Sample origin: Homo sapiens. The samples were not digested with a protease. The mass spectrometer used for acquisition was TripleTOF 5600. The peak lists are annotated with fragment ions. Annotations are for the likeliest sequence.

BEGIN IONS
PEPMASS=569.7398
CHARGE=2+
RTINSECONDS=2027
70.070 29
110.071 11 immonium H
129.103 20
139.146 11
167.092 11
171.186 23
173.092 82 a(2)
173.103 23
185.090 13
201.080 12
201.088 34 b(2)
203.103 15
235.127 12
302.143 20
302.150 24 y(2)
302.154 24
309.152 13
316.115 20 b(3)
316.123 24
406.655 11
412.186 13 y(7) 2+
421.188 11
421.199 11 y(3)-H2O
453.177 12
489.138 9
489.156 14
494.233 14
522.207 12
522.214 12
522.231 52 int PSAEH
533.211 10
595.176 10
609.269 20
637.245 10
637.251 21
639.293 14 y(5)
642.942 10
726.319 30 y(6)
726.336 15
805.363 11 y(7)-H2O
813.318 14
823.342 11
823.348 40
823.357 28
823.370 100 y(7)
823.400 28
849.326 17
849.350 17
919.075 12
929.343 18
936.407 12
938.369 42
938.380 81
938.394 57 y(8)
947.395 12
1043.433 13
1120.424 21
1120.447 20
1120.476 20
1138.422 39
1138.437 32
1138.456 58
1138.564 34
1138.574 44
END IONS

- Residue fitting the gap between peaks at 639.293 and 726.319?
  The gap comes to 87.026. The residue that fits is serine (S), residue mass 87.032.

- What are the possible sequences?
  AEDPSAEHPW - 99%

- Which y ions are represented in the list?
  y2, y5, y6, y7 and y8.

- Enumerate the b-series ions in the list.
  b2 and b3.

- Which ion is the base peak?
  That's y(7) at m/z 823.370, in other words the last 7 residues (PSAEHPW), charge 1+.

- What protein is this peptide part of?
  Guanine nucleotide-binding protein-like 1 (GNL1, P36915), residues 464 to 473.